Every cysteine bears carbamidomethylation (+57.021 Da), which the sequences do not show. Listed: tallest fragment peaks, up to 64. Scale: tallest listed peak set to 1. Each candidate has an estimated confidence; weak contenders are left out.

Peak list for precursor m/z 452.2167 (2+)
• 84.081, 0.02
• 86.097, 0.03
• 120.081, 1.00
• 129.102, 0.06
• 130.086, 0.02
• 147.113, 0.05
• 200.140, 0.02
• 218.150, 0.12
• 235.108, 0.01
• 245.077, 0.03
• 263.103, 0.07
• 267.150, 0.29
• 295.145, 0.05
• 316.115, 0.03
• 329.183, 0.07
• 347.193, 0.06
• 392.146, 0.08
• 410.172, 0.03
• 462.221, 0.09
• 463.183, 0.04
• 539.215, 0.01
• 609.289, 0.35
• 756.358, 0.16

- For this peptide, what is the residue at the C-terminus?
  Lysine, symbol K.

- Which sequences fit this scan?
  FFFN[Deamidated]EAK
ID confidence: 0.99

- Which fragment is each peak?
  84.081 K-NH3 immonium; 120.081 F immonium; 129.102 y(1)-H2O; 130.086 y(1)-NH3; 147.113 y(1); 200.140 y(2)-H2O; 218.150 y(2); 235.108 int(FN[Deamidated]-CO); 245.077 int(N[Deamidated]E); 263.103 int(FN[Deamidated]); 267.150 a(2); 295.145 b(2); 316.115 int(N[Deamidated]EA); 329.183 y(3)-H2O; 347.193 y(3); 392.146 int(FN[Deamidated]E); 410.172 int(FFN[Deamidated]); 462.221 y(4); 463.183 int(FN[Deamidated]EA); 539.215 int(FFN[Deamidated]E); 609.289 y(5); 756.358 y(6)

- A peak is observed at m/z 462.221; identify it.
  The peak at m/z 462.221 comes from y(4), that is, the last 4 residues (NEAK), charge 1+.